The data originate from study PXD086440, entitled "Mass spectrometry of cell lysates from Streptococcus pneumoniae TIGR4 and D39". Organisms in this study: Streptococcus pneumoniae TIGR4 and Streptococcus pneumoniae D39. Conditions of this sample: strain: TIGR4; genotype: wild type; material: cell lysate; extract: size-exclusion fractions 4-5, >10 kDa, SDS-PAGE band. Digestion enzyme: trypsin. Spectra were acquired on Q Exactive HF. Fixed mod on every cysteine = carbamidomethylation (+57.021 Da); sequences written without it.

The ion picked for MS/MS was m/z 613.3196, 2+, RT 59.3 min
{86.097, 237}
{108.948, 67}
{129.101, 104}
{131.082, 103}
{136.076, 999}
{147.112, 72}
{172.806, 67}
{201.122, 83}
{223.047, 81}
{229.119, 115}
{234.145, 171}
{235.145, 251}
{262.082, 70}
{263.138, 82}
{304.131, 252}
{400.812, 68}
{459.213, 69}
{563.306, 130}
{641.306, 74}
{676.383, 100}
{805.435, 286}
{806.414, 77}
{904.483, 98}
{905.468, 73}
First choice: GTYVELTDISK (99%)
Molecular formula: C54H88N12O20
Theoretical neutral mass: 1224.6238 Da
Error: +0.7 ppm
Explained intensity: 83%
Cleavages seen: 6 of 10
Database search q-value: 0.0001
Source protein: Penicillin-binding protein 2a (pbp2a, A0A0H2ZMF9)
Precursor neutral mass: 1224.625 Da
Order taken from the database: G1-Y3, T7-I9
Marked peaks: 86.097 = imm(L/I), 129.101 = y1-H2O, 131.082 = a2, 136.076 = imm(Y), 147.112 = y1, 201.122 = int IS, 229.119 = int VE, 234.145 = y2, 235.145 = int YV-CO, 263.138 = int YV, 304.131 = b3-H2O, 563.306 = y5, 676.383 = y6, 805.435 = y7, 904.483 = y8